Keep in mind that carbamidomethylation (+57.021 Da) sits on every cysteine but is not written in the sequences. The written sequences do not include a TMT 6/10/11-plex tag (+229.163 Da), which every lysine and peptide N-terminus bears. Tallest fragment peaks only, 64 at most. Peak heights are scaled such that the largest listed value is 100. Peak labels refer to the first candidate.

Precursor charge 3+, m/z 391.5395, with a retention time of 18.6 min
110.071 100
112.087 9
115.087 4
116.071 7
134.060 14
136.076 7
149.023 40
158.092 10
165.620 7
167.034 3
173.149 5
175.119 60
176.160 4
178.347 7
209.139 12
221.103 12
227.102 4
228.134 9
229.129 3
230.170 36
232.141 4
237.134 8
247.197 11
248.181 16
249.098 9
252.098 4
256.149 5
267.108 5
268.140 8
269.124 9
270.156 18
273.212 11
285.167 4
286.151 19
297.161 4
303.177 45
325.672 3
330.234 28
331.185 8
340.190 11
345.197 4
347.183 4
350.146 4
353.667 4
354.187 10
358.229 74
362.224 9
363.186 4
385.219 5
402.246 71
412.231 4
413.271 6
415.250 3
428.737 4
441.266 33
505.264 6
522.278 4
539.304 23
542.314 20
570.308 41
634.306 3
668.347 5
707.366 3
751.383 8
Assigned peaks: {"y_1": 175.119, "y_2": 303.177, "y_3": 402.246, "y_4": 539.304, "y_4++": 270.156, "y_5": 668.347, "b_1": 358.229, "b_2": 505.264, "b_3": 634.306, "y_1-NH3": 158.092, "y_2-H2O": 285.167, "y_2-NH3": 286.151, "y_3-NH3": 385.219, "y_4-NH3": 522.278, "y_5-H2O++": 325.672, "y_6-CH4SO": 751.383, "b_2-CH4SO": 441.266, "b_3-CH4SO": 570.308, "b_4-CH4SO": 707.366, "a_1": 330.234, "internal HV-CO": 209.139, "internal VQ": 228.134, "internal HV": 237.134, "internal EH-H2O": 249.098, "internal EH": 267.108, "H immonium": 110.071, "R-NH3 immonium": 112.087, "tag ion": 230.170}
Assignment: QM[+15.9949]EHVQR 0.99
PTMs: oxidation on M2 | Calculated monoisotopic mass: 1171.5971 Da | Precursor error: -0.3 ppm | Matched intensity: 70% | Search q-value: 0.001 | Residues whose order the peaks leave open: none

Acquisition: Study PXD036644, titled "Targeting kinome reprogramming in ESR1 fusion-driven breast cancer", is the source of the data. Species in the dataset: Homo sapiens and Mus musculus. The sample: material: patient-derived xenograft tumor; clinical group: ER-positive breast cancer; fraction: 05. The digesting enzyme was trypsin. The instrument was LTQ Orbitrap, and the fragmentation method was HCD.